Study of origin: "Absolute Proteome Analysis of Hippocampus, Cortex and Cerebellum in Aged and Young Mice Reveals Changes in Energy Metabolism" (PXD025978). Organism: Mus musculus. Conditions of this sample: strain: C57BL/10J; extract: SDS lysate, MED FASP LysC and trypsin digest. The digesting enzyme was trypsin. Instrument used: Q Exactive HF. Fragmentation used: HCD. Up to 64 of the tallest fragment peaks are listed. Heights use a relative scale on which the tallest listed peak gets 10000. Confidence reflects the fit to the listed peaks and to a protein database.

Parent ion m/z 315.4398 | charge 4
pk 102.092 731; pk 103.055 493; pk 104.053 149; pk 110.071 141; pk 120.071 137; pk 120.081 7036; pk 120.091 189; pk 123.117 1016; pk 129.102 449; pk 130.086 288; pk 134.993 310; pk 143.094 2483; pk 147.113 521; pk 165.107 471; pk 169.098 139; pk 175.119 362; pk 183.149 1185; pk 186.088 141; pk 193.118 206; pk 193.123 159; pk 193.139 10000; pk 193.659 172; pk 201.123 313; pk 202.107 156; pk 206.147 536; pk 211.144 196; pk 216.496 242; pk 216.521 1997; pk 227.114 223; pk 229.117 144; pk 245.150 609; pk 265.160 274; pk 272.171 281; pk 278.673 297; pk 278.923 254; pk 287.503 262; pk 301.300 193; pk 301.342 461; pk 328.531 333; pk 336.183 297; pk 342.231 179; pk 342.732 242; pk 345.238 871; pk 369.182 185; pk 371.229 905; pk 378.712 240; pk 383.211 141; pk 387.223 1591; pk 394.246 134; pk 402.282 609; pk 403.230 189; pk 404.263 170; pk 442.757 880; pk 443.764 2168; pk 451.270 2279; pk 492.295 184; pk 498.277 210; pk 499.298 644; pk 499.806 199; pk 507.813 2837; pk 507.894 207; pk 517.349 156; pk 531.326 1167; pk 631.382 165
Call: FPINRNLTRK, 99%
Modifications: none; Elemental formula: C56H95N19O14; Precursor mass error: -0.4 ppm; Bond coverage: 7 of 9; Protein match: DCC-interacting protein 13-alpha (Appl1, Q8K3H0); Protein's organism: Mus musculus; Precursor neutral mass: 1257.730 Da; Order not fixed by the main ion series: R5-N6, T8-R9
Peak assignments:
* 120.081 = immonium F
* 129.102 = y1-H2O
* 130.086 = y1-NH3
* 147.113 = y1
* 278.673 = y9^4
* 278.923 = y9^4+i
* 371.229 = y9^3
* 394.246 = y6^2
* 404.263 = y3
* 442.757 = y7-NH3^2
* 451.270 = y7^2
* 498.277 = internal INRN
* 499.298 = y8-NH3^2
* 507.813 = y8^2
* 517.349 = y4